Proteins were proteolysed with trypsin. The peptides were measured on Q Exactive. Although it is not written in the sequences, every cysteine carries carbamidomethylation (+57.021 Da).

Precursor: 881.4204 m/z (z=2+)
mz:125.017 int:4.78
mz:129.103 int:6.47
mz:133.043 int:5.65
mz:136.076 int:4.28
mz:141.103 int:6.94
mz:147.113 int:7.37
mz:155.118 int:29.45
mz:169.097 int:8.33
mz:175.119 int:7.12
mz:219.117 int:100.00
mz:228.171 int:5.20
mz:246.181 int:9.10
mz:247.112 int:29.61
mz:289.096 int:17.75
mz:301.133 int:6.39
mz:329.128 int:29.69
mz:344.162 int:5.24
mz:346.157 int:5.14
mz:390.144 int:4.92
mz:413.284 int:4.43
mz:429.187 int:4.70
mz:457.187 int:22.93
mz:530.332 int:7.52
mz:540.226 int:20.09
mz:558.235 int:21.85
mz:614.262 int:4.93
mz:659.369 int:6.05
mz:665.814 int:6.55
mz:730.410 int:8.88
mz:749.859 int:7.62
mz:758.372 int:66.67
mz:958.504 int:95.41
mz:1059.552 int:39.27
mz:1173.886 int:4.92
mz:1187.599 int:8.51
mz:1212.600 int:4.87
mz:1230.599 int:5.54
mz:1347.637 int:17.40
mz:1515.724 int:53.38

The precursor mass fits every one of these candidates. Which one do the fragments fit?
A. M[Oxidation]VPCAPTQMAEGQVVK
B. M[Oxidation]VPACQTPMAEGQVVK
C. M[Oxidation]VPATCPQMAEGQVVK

The answer is B.

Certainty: very high, 99%
Ions assigned:
y1	147.11
y2	246.18
y5	530.33
y6	659.37
y7	730.41
y9	958.50
y10	1059.55
y11	1187.60
y12	1347.64
y14	1515.72
y14++	758.37
b2	247.11
b3	344.16
y1-H2O	129.10
y2-H2O	228.17
y12-NH3++	665.81
y14-NH3++	749.86
a2	219.12
internal-PA-CO	141.10
internal-PA	169.10
internal-CQ	289.10
internal-PAC	329.13
internal-CQT	390.14
internal-PACQ	457.19
internal-PACQT	558.24
internal-PMAEGQ	614.26
imm(C(cam))	133.04